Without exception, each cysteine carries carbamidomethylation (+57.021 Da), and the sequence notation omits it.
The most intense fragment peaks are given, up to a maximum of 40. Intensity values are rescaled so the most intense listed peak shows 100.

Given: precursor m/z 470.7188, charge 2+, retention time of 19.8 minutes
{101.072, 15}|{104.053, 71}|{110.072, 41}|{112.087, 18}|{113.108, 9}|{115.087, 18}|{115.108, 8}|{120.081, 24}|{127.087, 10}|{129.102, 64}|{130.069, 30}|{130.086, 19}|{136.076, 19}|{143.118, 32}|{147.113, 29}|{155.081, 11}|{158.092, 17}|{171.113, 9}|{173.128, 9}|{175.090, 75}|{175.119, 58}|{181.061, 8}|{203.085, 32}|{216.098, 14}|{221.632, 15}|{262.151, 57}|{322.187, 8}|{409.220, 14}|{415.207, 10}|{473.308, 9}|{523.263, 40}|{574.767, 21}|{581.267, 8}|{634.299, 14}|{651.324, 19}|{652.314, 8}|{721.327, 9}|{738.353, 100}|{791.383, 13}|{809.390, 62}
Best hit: MASQNSFR (confidence 0.99)
Modifications: none; Molecular formula: C38H61N13O13S; Theoretical neutral mass: 939.4233 Da; Intensity explained: 58%
Peak annotations: y6 (738.353) | a2 (175.090) | immonium M (104.053) | y7 (809.390) | y1 (175.119) | y4 (523.263) | b2 (203.085) | immonium F (120.081) | y5 (651.324) | immonium R-NH3 (112.087) | y1-NH3 (158.092) | immonium Q (101.072) | SQ internal (216.098) | y3 (409.220) | y5-NH3 (634.299) | y7-H2O (791.383) | y6-NH3 (721.327) | y2 (322.187)

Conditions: The sample was taken from Homo sapiens. The sample: material: liver tissue; method: LC-MS/MS, Q Exactive HF. The digestion used trypsin. Fragment ions were generated by HCD.